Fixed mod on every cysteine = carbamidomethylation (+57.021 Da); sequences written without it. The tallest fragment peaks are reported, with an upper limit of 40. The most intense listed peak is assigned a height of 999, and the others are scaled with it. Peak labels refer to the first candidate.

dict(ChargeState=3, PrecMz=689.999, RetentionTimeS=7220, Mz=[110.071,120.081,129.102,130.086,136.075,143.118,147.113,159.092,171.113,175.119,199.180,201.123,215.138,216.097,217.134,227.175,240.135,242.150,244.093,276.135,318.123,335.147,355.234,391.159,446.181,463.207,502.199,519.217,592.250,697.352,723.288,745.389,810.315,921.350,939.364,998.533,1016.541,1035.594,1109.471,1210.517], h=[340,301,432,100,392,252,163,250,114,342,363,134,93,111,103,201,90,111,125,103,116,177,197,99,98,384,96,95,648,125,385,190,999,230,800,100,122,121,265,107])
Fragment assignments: 175.119 (y1) | 335.147 (y2) | 463.207 (y3) | 592.250 (y4) | 723.288 (y5) | 810.315 (y6) | 939.364 (y7) | 1109.471 (y9) | 1210.517 (y10) | 227.175 (b2) | 355.234 (b3) | 745.389 (b6) | 1016.541 (b9) | 318.123 (y2-NH3) | 446.181 (y3-NH3) | 921.350 (y7-H2O) | 998.533 (b9-H2O) | 199.180 (a2) | 143.118 (internal GI-CO) | 171.113 (internal GI) | 215.138 (internal LT) | 216.097 (internal QD-CO) | 242.150 (internal LQ) | 244.093 (internal QD) | 276.135 (internal QF) | 391.159 (internal FQD) | 519.217 (internal QFQD) | 120.081 (Imm-F)
Proposed sequence: LLQFQDLTGIESMEQCR
Match probability: 99%
Lower-ranked matches: -
Mods: only the fixed ones | Matched intensity: 75% | Cleavages seen: 13 of 16 | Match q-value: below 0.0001 | From protein: FAS-associated factor 2 (Faf2, Q3TDN2) | Location: 17-33

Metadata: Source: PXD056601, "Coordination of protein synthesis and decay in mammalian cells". The sample is from Mus musculus. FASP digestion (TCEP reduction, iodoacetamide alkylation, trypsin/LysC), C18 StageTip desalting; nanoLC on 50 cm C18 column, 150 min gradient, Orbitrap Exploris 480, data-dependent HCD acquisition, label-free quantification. Digestion of the proteins employed trypsin. Acquisition details: instrument Orbitrap Exploris 480, fragmentation HCD.